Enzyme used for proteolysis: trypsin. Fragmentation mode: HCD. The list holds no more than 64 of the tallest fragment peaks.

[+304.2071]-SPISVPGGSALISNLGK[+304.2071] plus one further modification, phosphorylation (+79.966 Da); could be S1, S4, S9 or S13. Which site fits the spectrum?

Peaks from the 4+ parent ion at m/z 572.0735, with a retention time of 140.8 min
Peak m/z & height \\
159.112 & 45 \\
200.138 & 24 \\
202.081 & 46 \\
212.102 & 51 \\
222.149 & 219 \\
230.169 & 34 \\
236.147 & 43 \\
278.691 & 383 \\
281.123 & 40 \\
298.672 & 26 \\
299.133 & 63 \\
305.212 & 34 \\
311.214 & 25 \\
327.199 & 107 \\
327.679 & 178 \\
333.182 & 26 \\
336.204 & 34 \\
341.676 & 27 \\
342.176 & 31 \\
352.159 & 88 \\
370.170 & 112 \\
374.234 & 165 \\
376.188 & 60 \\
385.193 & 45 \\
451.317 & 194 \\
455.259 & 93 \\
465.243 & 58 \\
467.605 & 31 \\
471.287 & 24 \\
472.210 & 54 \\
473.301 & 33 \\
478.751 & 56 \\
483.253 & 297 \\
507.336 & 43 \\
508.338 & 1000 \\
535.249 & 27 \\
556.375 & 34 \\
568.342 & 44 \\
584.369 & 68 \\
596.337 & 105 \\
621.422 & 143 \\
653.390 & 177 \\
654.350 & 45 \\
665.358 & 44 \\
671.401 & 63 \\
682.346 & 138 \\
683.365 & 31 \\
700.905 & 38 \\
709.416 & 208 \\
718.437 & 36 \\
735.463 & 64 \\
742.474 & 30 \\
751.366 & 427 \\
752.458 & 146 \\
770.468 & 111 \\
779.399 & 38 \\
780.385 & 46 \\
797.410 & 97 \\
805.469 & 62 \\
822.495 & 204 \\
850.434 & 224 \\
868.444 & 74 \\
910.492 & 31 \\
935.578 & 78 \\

S1 is the modified position, so the peptide reads [+304.2071]-S[+79.9663]PISVPGGSALISNLGK[+304.2071]. Placement on S1 fits b1 at 472.210 and b3 at 682.346; placement on S4 does not. For b3 at 682.346, y12^2+ at 709.416 and b5 at 868.444, S1 gives a match and placement on S9 gives none. The site that agrees with b3 at 682.346, y12^2+ at 709.416 and y5 at 822.495 is S1 and not S13.

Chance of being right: 0.99
Ions assigned: 508.338: y2, 751.366: b4-H2O, 483.253: int. PGGSAL, 850.434: b5-H2O, 709.416: y12^2+, 822.495: y5, 451.317: y1, 621.422: y3, 682.346: b3, 370.170: int. PGGSA, 770.468: b5-H3PO4, 935.578: y6, 868.444: b5, 584.369: b3-H3PO4, 735.463: y4, 299.133: int. PGGS, 671.401: b4-H3PO4, 805.469: y5-NH3, 472.210: b1, 212.102: int. PGG, 202.081: int. SN, 654.350: a3, 700.905: y12-NH3^2+, 718.437: y4-NH3, 305.212: whole tag, 311.214: y3^2+, 471.287: b2-H3PO4